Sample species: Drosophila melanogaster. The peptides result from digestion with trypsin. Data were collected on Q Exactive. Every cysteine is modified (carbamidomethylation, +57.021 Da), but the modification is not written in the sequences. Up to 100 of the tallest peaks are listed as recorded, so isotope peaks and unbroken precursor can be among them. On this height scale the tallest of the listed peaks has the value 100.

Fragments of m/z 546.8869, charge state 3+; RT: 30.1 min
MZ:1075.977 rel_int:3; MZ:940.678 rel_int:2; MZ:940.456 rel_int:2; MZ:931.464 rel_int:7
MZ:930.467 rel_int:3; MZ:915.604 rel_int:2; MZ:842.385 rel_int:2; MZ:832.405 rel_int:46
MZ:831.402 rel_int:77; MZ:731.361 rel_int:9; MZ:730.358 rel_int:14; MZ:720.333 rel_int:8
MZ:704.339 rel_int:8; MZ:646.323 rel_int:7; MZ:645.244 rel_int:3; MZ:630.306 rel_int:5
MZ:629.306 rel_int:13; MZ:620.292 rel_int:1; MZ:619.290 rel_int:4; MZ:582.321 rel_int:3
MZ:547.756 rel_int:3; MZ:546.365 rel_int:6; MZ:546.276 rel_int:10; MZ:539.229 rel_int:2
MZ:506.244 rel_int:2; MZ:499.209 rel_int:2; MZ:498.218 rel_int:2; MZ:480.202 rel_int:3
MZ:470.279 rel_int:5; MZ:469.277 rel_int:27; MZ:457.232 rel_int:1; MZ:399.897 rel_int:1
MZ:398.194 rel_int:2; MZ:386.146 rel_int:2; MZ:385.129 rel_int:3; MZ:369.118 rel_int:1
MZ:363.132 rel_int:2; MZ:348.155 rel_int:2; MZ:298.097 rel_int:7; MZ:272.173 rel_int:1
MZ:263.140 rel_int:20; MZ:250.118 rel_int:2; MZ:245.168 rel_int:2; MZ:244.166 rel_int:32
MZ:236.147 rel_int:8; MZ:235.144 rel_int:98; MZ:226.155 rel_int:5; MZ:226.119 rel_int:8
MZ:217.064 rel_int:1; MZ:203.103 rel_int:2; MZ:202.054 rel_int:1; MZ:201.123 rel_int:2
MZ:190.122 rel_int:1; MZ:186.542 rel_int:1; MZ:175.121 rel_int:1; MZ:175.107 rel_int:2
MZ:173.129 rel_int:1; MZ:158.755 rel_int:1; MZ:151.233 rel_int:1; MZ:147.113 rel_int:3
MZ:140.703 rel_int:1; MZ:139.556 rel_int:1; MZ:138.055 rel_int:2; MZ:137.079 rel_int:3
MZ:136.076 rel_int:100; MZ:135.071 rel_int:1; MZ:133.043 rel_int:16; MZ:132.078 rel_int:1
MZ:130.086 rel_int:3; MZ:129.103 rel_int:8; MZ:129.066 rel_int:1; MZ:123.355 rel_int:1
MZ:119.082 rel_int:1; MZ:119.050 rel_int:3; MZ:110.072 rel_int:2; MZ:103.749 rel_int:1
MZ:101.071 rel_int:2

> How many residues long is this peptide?
It has 13 residues.

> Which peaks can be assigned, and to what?
147.113 [y1], 244.166 [y2], 619.290 [y5], 720.333 [y6], 298.097 [b2], 385.129 [b3], 498.218 [b4], 645.244 [b5], 129.103 [y1-H2O], 130.086 [y1-NH3], 226.155 [y2-H2O], 480.202 [b4-H2O], 133.043 [a1], 110.072 [Imm-H], 245.168 [y2 isotope], 620.292 [y5 isotope]

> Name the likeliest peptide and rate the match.
1) CHSIM[+15.9949]NCTNTCPK | very high, 99%
Probable co-eluting peptide: YVTTCPQPK/2 at m/z 547.27, with 263.140 [b2], 469.277 [y4], 629.306 [y5], 730.358 [y6], 831.402 [y7], 930.467 [y8]